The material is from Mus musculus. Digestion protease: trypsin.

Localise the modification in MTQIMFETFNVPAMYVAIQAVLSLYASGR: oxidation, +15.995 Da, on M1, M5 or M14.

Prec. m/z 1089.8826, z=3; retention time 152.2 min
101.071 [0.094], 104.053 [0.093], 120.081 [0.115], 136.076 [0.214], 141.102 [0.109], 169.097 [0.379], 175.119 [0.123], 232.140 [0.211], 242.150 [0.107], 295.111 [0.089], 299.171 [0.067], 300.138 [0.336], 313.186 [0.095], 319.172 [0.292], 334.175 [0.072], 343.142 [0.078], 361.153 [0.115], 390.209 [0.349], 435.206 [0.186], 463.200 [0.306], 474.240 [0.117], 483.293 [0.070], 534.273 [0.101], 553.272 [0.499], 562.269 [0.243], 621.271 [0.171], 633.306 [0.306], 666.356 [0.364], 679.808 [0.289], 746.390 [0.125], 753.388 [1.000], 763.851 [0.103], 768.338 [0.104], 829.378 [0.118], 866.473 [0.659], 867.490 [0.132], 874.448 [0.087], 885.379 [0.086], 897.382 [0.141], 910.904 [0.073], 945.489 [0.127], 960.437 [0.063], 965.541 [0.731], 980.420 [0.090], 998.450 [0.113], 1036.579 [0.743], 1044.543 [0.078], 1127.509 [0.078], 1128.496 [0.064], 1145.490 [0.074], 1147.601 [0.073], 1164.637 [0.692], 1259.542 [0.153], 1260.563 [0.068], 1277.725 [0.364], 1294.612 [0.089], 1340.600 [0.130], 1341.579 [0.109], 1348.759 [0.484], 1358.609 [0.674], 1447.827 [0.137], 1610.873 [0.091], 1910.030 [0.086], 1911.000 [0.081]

The residue carrying it is M5: MTQIM(ox)FETFNVPAMYVAIQAVLSLYASGR. b3 at 361.153 and b4 at 474.240: consistent with M5, not with M1. A modification at M5 accounts for b5 at 621.271, b10 at 1259.542 and b11 at 1358.609, whereas one at M14 does not.

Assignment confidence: 99%
Identified fragments: [(101.07, "immonium Q"), (104.05, "immonium M"), (120.08, "immonium F"), (136.08, "immonium Y"), (141.10, "int. PA-CO"), (169.10, "int. PA"), (175.12, "y1"), (232.14, "y2"), (242.15, "int. QI"), (295.11, "int. M(ox)F"), (299.17, "int. QAV"), (300.14, "int. PAM"), (313.19, "int. AIQ"), (319.17, "y3"), (334.18, "int. YVA"), (343.14, "b3-H2O"), (361.15, "b3"), (390.21, "y4"), (463.20, "int. PAMY"), (474.24, "b4"), (553.27, "y5"), (562.27, "int. PAMYV"), (621.27, "b5"), (633.31, "int. PAMYVA"), (666.36, "y6"), (753.39, "y7"), (768.34, "b6"), (866.47, "y8"), (897.38, "b7"), (965.54, "y9"), (980.42, "b8-H2O"), (1036.58, "y10"), (1145.49, "b9"), (1147.60, "y11-NH3"), (1164.64, "y11"), (1259.54, "b10"), (1277.73, "y12"), (1294.61, "b11-CH4SO"), (1340.60, "b11-H2O"), (1341.58, "b11-NH3"), (1348.76, "y13"), (1358.61, "b11"), (1447.83, "y14"), (1910.03, "y18")]